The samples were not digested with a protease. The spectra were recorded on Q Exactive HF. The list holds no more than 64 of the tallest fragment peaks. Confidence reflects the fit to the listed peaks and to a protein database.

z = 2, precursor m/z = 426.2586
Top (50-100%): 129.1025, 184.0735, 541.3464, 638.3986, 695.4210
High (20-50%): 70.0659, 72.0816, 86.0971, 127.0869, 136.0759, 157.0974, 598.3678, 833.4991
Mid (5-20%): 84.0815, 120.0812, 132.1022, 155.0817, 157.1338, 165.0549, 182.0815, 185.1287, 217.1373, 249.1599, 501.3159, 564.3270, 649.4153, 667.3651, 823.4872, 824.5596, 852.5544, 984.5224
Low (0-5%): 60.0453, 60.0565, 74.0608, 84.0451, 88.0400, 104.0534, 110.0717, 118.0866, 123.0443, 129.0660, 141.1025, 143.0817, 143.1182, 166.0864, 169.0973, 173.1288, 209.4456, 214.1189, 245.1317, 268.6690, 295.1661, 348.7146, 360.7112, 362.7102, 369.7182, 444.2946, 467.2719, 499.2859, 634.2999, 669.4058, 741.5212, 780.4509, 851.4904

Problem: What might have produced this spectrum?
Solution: AAAPRPGVL
How sure: 90%
Alternatives: none

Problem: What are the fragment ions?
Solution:
immonium P: 70.0659
immonium V: 72.0816
immonium L/I: 86.0971
y1: 132.1022
b2: 143.0817
b3: 214.1189
b8++: 360.7112
b5: 467.2719
y5: 541.3464
b6: 564.3270
y6: 638.3986

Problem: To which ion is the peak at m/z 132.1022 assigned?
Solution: Peak at m/z 132.1022, assigned y1: the last residue (L), charge 1+.

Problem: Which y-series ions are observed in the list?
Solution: y1, y5 and y6.

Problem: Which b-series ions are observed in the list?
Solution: b2, b3, b5, b6 and b8.

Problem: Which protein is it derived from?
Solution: Elastin (ELN, P15502), residues 6 to 14.